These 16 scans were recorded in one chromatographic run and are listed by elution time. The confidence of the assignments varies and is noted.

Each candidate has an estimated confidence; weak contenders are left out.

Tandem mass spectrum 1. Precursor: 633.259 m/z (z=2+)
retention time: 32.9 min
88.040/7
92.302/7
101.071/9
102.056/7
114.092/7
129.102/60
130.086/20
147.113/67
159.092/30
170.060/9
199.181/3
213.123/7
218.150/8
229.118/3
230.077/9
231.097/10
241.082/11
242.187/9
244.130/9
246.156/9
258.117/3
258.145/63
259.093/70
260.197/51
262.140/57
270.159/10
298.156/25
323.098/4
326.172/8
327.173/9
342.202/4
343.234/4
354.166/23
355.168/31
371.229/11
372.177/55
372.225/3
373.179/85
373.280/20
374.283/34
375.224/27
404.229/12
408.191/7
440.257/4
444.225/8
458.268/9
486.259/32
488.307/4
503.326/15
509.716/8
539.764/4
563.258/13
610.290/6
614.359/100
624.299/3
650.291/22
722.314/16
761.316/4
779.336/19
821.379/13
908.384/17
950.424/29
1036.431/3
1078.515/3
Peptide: DNQEESGMEAR
Confidence: 0.90
Could also be: none
Modified residues: none
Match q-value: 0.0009
Residues the ladder does not order: D1-N2, G7-E9, A10-R11
Marked peaks: a1 = 88.040; imm Q = 101.071; imm E = 102.056; b2 = 230.077; y2 = 246.156; y9-H2O++ = 509.716; y5 = 563.258; y6 = 650.291; y7-H2O = 761.316; y7 = 779.336; y8 = 908.384; y9 = 1036.431

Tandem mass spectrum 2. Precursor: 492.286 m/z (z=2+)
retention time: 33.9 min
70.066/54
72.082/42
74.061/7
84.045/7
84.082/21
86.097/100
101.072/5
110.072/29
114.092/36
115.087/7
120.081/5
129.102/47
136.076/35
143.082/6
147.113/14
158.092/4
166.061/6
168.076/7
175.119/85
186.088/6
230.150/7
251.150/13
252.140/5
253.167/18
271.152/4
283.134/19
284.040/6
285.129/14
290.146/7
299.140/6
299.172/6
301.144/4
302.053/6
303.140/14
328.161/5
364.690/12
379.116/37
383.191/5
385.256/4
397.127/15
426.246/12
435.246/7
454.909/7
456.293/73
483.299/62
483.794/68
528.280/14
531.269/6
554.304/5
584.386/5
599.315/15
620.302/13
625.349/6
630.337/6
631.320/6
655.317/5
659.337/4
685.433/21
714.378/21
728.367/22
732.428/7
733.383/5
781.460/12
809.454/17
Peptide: LREEAPLR
Confidence: 0.99
Could also be: none
Modified residues: none
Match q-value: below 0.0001
Residues the ladder does not order: L1-R2, P6-L7
Marked peaks: imm P = 70.066; imm E-H2O = 84.045; imm L/I = 86.097; y1-NH3 = 158.092; y1 = 175.119; b2-NH3 = 253.167; y3 = 385.256; y4 = 456.293; b4 = 528.280; b5 = 599.315; y6 = 714.378; a7 = 781.460; b7 = 809.454

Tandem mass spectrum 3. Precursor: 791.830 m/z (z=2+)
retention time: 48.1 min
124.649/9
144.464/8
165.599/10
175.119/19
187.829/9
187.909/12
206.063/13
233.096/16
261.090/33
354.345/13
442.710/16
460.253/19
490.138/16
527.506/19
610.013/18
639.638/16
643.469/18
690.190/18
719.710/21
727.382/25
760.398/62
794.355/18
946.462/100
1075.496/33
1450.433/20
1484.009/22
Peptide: MESC(+57.02)EGETAQGLDR
Confidence: 0.90
Could also be: none
Modified residues: carbamidomethylation on C4
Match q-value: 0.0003
Residues the ladder does not order: M1-E2, S3-C4, G6-E7, T8-Q10, G11-D13
Marked peaks: y1 = 175.119; a2 = 233.096; b2 = 261.090; y4 = 460.253; b4-H2O = 490.138; y7 = 760.398; y9 = 946.462; y10 = 1075.496

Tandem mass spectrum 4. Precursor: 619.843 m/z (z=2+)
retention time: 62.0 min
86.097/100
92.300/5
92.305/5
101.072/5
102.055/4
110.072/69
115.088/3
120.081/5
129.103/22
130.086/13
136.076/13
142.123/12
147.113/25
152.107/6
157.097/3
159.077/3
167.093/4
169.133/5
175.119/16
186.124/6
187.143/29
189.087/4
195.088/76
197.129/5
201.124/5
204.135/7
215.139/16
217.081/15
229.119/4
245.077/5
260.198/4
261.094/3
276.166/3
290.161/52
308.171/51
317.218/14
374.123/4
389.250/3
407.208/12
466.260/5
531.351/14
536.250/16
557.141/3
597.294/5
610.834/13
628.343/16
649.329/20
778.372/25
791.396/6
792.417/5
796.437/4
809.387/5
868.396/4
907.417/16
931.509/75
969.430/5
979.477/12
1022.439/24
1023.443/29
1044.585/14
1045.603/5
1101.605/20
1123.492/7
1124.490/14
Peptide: HGLPSTDTLGLK
Confidence: 0.99
Could also be: none
Modified residues: none
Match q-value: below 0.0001
Residues the ladder does not order: P4-D7
Marked peaks: imm L/I = 86.097; imm H = 110.072; y1-H2O = 129.103; y1-NH3 = 130.086; y1 = 147.113; a2 = 167.093; internal TL-CO = 187.143; internal ST = 189.087; b2 = 195.088; internal TL-H2O = 197.129; internal TL = 215.139; internal TD = 217.081; y2 = 260.198; b3-H2O = 290.161; b3 = 308.171; y3 = 317.218; y9++ = 466.260; y5 = 531.351; prec-H2O++ = 610.834; b8 = 809.387; y9 = 931.509; b10 = 979.477; y10 = 1044.585; y11 = 1101.605

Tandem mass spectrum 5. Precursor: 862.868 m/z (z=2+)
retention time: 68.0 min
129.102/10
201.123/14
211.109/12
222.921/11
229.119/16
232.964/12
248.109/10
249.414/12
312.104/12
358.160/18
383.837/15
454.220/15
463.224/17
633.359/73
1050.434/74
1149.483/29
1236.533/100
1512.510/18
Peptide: EVEMSVDDEDINSSR
Confidence: 0.90
Could also be: none
Modified residues: none
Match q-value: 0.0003
Residues the ladder does not order: E1-V2, D7-I11, N12-R15
Marked peaks: a2 = 201.123; b2-H2O = 211.109; b2 = 229.119; b3 = 358.160; y4 = 463.224; y9 = 1050.434; y10 = 1149.483; y11 = 1236.533

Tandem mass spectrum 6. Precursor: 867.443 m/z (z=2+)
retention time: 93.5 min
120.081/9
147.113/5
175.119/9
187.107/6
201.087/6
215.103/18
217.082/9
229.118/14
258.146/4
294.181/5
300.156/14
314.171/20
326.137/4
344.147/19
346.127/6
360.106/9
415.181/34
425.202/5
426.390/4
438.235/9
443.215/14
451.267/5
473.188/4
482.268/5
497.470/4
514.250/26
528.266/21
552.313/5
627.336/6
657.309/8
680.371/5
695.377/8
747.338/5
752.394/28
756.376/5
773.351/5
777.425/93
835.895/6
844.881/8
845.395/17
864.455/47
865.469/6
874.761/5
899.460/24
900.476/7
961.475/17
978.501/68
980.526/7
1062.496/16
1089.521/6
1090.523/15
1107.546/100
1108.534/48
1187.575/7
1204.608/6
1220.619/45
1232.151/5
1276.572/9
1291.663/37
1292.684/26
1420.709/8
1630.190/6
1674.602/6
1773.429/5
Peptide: VDVEALENSPGATYIR
Confidence: 0.99
Could also be: none
Modified residues: none
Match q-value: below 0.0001
Residues the ladder does not order: V1-D2, G11-A12, Y14-I15
Marked peaks: y1 = 175.119; a2 = 187.107; internal EA = 201.087; b2 = 215.103; internal VE = 229.118; internal VEA = 300.156; b3 = 314.171; internal DVE-H2O = 326.137; internal DVE = 344.147; internal DVEA = 415.181; b4-H2O = 425.202; b4 = 443.215; y3 = 451.267; b5 = 514.250; y4 = 552.313; b6 = 627.336; y6 = 680.371; b7 = 756.376; y7 = 777.425; y8 = 864.455; y9-NH3 = 961.475; y9 = 978.501; y10-H2O = 1089.521; y10-NH3 = 1090.523; y10 = 1107.546; y11 = 1220.619; y12 = 1291.663; y13 = 1420.709

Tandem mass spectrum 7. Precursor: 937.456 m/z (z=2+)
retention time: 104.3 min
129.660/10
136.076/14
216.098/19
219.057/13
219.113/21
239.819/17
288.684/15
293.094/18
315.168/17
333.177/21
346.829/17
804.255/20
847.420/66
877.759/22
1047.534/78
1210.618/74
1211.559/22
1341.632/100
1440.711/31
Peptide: AFSQVMYSITEGNIGEK
Confidence: 0.90
Could also be: none
Modified residues: none
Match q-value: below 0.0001
Residues the ladder does not order: A1-F2, S3-Q4, M6-Y7, S8-I9, T10-I14, G15-K17
Marked peaks: imm Y = 136.076; internal SQ = 216.098; b2 = 219.113; y3-H2O = 315.168; y3 = 333.177; y8 = 847.420; y10 = 1047.534; y12 = 1341.632; y13 = 1440.711

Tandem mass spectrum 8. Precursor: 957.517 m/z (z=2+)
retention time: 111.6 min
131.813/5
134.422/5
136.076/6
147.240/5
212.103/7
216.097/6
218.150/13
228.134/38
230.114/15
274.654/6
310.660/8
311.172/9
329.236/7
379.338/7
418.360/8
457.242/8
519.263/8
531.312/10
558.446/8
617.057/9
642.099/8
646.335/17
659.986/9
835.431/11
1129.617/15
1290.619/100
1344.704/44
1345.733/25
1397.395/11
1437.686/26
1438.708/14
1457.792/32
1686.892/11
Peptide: VQTQLNTEQLIDDVVAK
Confidence: 0.90
Could also be: none
Modified residues: none
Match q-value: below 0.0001
Residues the ladder does not order: V1-Q2, T3-Q4, N6-T7, E8-I11, D13-V15, A16-K17
Marked peaks: internal QT-H2O = 212.103; internal NT = 216.097; y2 = 218.150; b2 = 228.134; internal QT = 230.114; b3-H2O = 311.172; b4 = 457.242; y5 = 531.312; y6 = 646.335; y15-NH3++ = 835.431; y10 = 1129.617; y12 = 1344.704; y13 = 1457.792; y15 = 1686.892

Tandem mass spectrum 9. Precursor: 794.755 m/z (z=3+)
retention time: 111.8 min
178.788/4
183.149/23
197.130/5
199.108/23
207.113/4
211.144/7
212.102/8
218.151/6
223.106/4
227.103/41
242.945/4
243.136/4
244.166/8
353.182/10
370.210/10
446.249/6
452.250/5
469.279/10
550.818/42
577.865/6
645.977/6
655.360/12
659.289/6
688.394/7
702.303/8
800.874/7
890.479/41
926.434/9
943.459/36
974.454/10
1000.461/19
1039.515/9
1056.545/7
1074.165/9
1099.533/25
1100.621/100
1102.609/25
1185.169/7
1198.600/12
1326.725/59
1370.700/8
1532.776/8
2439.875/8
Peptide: QLQVTNSGDIPEPITTEILGEK
Confidence: 0.90
Could also be: none
Modified residues: none
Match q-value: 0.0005
Residues the ladder does not order: Q1-Q3, T5-D9, P11-E12, P13-I14, E17-K22
Marked peaks: internal IP-CO = 183.149; internal PE-CO = 199.108; internal IP = 211.144; internal PE = 227.103; internal EI = 243.136; b3-NH3 = 353.182; b3 = 370.210; b4-NH3 = 452.250; b4 = 469.279; y10++ = 550.818; y12-NH3++ = 655.360; y6 = 688.394; y8 = 890.479; b9-NH3 = 926.434; b9 = 943.459; b10-NH3 = 1039.515; b10 = 1056.545; y10 = 1100.621; y12 = 1326.725

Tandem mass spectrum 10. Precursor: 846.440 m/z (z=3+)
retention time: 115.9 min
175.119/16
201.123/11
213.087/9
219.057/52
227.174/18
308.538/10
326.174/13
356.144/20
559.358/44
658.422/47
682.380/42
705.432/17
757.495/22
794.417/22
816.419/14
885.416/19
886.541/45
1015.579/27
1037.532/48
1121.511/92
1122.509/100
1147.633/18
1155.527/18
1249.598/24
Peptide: KEVPDLPEEPSETAEEVVTVALR
Confidence: 0.90
Could also be: none
Modified residues: none
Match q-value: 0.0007
Residues the ladder does not order: K1-L6, P7-A14, T19-L22
Marked peaks: y1 = 175.119; internal EVP = 326.174; internal PEE = 356.144; y5 = 559.358; y6 = 658.422; b6 = 682.380; y7 = 757.495; y8 = 886.541; y9 = 1015.579

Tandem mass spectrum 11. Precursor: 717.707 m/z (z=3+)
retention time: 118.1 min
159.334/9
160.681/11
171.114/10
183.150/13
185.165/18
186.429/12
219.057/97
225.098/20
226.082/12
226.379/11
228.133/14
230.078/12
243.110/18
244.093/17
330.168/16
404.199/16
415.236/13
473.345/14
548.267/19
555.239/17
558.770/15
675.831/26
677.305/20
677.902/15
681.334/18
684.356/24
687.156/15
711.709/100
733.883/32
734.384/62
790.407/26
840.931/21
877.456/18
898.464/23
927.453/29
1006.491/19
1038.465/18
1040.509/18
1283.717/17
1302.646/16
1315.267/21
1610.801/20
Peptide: QNLDTIVQAIQHIEGTQDK
Confidence: 0.90
Could also be: none
Modified residues: none
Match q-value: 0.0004
Residues the ladder does not order: Q1-N2, D4-I6, Q8-Q11, G15-K19
Marked peaks: b2-H2O = 225.098; b2-NH3 = 226.082; internal NL = 228.133; b2 = 243.110; internal QD = 244.093; internal LDT = 330.168; y5 = 548.267; b5-NH3 = 555.239; y12-NH3++ = 675.831; y6 = 677.305; y12++ = 684.356; prec-H2O+++ = 711.709; y13++ = 733.883; y7 = 790.407; y16++ = 898.464; y8 = 927.453

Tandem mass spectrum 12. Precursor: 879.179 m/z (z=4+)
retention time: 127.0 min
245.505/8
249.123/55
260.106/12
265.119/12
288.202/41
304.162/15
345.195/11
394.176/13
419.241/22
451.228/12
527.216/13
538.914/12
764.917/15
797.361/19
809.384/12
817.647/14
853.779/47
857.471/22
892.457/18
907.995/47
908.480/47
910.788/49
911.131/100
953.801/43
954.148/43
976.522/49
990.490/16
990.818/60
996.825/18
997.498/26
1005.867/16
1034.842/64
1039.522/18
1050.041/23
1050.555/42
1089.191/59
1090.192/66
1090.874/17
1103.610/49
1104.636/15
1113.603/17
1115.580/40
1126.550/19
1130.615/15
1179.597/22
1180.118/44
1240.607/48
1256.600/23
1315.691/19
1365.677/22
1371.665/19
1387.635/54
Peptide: FTYDQEGDSLQMFHTLERPDQAFQIVELR
Confidence: 0.99
Could also be: none
Modified residues: none
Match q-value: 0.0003
Residues the ladder does not order: F1-T2, G7-L10, L16-R18, P19-D20, Q21-E27, L28-R29
Marked peaks: b2 = 249.123; y2 = 288.202; b3-H2O = 394.176; b4 = 527.216; y14++ = 857.471; y15++ = 907.995; y23+++ = 910.788; y24+++ = 953.801; y16++ = 976.522; y26+++ = 1034.842; y17++ = 1050.041; y27+++ = 1089.191; y9 = 1103.610; y18++ = 1115.580; y19++ = 1179.597; y11 = 1315.691; y23++ = 1365.677

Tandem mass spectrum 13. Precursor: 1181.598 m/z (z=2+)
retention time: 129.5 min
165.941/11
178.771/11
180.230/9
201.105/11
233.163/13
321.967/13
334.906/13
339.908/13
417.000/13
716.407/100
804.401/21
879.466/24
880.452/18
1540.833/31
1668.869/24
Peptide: FISGSMAGATAQTFIYPMEVLK
Confidence: 0.60
Could also be: another sequence or form [0.40]
Marked peaks: a2 = 233.163; y6 = 716.407; y7 = 879.466; y13 = 1540.833; y15 = 1668.869

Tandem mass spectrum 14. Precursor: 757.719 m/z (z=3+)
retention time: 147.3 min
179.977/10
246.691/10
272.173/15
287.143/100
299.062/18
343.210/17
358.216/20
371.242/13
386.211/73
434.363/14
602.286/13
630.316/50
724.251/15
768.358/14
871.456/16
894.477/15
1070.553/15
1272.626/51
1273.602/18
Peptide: (+42.01)-MLVVGSELQSDAQQLSAEAPR
Confidence: 0.90
Could also be: none
Modified residues: acetylation on the N-terminus
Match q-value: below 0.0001
Residues the ladder does not order: M1-L2, V4-L8, Q9-D11, Q13-L15, S16-E18, P20-R21
Marked peaks: y2 = 272.173; b2 = 287.143; y3 = 343.210; a3 = 358.216; b3 = 386.211; y6 = 630.316; b8 = 871.456; y10 = 1070.553; b12 = 1272.626

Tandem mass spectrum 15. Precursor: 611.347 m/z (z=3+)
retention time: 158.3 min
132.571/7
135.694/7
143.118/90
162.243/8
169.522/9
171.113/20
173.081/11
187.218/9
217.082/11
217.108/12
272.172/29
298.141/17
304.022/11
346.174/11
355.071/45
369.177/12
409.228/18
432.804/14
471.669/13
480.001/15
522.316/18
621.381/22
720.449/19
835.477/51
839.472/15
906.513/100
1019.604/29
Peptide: GLDTVVDLLADVVLHPR
Confidence: 0.99
Could also be: none
Modified residues: none
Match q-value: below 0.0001
Residues the ladder does not order: G1-L2, D3-L8, P16-R17
Marked peaks: a2 = 143.118; b2 = 171.113; internal DT = 217.082; y2 = 272.172; b4-H2O = 369.177; y3 = 409.228; y4 = 522.316; y5 = 621.381; y6 = 720.449; y7 = 835.477; y8 = 906.513; y9 = 1019.604

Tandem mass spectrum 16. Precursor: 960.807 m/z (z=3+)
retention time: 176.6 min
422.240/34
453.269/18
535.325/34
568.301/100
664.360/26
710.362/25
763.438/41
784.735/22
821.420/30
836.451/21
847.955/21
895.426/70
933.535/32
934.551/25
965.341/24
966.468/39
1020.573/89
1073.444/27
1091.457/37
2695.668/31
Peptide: QSSLTMDGGDVPLLEDMASGIVELFQK
Confidence: 0.90
Could also be: none
Modified residues: none
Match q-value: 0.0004
Residues the ladder does not order: Q1-V11, P12-A18, G20-I21, F25-K27
Marked peaks: y3 = 422.240; internal PLLE = 453.269; y4 = 535.325; internal PLLED = 568.301; y5 = 664.360; y6 = 763.438; y8 = 933.535; y9 = 1020.573; b11-H2O = 1073.444; b11 = 1091.457

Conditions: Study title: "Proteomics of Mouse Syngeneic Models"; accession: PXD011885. This one is from Mus musculus. Protease used: trypsin. Fragmentation was carried out by HCD, with Q Exactive as the instrument.